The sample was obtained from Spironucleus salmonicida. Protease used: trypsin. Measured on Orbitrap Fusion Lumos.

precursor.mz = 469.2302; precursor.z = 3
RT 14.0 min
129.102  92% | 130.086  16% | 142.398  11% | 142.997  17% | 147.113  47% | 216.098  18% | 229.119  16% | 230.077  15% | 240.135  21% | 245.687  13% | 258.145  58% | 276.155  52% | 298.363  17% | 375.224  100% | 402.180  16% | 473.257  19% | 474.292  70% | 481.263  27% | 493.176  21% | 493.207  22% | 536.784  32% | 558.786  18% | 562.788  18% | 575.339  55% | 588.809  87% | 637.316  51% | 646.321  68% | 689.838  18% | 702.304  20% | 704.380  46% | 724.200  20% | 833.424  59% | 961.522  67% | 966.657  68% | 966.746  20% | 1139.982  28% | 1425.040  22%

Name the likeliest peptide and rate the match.
GGDSQKEETVVEK
Chance of being right: 99%
Also possible: n/a

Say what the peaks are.
y1-H2O	129.102
y1-NH3	130.086
y1	147.113
internal SQ	216.098
internal VE	229.119
b3	230.077
y2-H2O	258.145
y2	276.155
y3	375.224
y4	474.292
y8^2	481.263
y9-NH3^2	536.784
y5	575.339
y10^2	588.809
y11-H2O^2	637.316
y11^2	646.321
b7	702.304
y6	704.380
y7	833.424
y8	961.522

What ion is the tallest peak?
The ion at m/z 375.224 is y3, corresponding to the last 3 residues (VEK), charge 1+.

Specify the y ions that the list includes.
y1, y2, y3, y4, y5, y6, y7, y8, y10 and y11.

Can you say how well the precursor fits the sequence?
Theoretical m/z = 469.2317, thus error = -3.2 ppm.

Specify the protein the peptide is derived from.
non-specific serine/threonine protein kinase (SS50377_12673, V6LR92), residues 386 to 398.